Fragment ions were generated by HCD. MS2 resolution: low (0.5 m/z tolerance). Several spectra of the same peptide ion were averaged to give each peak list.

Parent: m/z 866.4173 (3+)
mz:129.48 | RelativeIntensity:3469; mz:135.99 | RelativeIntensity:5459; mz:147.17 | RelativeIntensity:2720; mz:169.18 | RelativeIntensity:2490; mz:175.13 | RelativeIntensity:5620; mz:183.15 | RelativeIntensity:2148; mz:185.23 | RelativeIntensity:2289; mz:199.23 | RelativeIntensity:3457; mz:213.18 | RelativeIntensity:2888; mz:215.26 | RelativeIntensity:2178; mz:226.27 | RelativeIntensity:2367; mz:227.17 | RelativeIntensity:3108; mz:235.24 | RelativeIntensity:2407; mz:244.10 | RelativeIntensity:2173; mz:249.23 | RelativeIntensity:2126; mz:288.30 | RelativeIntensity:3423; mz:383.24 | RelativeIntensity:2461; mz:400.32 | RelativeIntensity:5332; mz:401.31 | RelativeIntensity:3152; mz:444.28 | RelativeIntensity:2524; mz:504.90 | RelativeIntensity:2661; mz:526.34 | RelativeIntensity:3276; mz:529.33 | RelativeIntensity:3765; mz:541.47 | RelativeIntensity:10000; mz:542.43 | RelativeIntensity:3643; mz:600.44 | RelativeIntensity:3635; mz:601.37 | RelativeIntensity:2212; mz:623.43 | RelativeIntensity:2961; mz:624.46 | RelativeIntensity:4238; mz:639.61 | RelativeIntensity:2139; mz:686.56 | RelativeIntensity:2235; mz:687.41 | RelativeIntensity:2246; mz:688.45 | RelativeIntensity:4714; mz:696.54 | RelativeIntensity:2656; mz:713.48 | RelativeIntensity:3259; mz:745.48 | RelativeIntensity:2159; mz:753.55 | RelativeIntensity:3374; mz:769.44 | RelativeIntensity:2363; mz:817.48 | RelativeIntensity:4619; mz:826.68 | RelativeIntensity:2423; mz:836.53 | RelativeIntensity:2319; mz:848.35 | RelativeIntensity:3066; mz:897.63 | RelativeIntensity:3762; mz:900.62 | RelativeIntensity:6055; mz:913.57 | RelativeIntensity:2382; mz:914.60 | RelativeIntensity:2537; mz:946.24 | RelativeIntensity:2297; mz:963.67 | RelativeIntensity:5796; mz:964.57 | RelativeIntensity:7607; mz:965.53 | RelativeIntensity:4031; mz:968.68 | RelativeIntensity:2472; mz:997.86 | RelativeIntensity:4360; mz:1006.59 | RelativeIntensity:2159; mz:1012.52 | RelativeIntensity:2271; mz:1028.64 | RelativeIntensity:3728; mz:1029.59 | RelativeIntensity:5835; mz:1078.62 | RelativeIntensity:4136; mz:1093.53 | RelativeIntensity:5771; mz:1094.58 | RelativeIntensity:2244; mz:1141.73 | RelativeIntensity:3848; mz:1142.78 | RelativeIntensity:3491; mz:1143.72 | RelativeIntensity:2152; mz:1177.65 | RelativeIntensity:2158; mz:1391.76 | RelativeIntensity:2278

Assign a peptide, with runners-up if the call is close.
LLNPHAAMDPDSELEFEM[Oxidation]PGVLR (very high)

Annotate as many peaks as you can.
y1 175.13, y2 288.30, y4 444.28, y5 541.47, y6 688.45, y7 817.48, y8 964.57, y9 1093.53, y13(2+) 769.44, b2 227.17, b9 963.67, b13 1391.76, b13(2+) 696.54, b13-18(2+) 687.41, a2 199.23, y5 iso1 542.43, y8 iso1 965.53, y9 iso1 1094.58

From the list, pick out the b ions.
b2, b9 and b13.

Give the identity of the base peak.
m/z 541.47 is identified as y5, representing the last 5 residues (PGVLR), charge 1+.

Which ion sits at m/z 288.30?
The peak at m/z 288.30 comes from y2, that is, the last 2 residues (LR), charge 1+.